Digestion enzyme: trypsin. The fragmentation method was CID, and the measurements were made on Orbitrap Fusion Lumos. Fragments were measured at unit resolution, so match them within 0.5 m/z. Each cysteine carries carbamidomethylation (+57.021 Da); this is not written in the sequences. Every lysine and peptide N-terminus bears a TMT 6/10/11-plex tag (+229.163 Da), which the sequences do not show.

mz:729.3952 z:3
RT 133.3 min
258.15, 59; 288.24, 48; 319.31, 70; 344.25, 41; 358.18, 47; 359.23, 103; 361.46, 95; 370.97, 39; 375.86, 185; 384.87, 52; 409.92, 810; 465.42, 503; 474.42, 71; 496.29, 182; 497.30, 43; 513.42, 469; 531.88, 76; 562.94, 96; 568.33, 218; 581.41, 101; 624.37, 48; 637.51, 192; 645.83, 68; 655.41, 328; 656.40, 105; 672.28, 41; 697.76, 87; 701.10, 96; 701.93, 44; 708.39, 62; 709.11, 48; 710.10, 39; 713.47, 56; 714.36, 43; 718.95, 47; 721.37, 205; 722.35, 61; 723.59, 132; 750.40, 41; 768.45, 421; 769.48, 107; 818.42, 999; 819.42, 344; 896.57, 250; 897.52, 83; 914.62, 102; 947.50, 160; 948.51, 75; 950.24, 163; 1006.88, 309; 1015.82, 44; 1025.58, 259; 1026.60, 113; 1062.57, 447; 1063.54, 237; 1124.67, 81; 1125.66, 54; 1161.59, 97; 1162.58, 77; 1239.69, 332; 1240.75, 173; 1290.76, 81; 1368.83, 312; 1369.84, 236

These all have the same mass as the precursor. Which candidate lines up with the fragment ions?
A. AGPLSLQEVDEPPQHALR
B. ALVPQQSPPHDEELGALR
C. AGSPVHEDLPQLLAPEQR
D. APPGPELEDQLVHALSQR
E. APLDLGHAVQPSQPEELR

A

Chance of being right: 99%
Marked peaks:
288.24	y2
359.23	y3
496.29	y4
624.37	y5
721.37	y6
361.46	y6++
818.42	y7
409.92	y7++
947.50	y8
474.42	y8++
1062.57	y9
531.88	y9++
1161.59	y10
581.41	y10++
1290.76	y11
645.83	y11++
358.18	b2
568.33	b4
655.41	b5
768.45	b6
896.57	b7
1025.58	b8
513.42	b8++
1124.67	b9
562.94	b9++
1239.69	b10
1368.83	b11
914.62	b15++
950.24	b16++
1006.88	b17++
750.40	b6-H2O
723.59	precursor-H2O+++
497.30	y4 isotope
656.40	b5 isotope
722.35	y6 isotope
769.48	b6 isotope
819.42	y7 isotope
897.52	b7 isotope
948.51	y8 isotope
1026.60	b8 isotope
1063.54	y9 isotope
1125.66	b9 isotope
1162.58	y10 isotope
1240.75	b10 isotope
1369.84	b11 isotope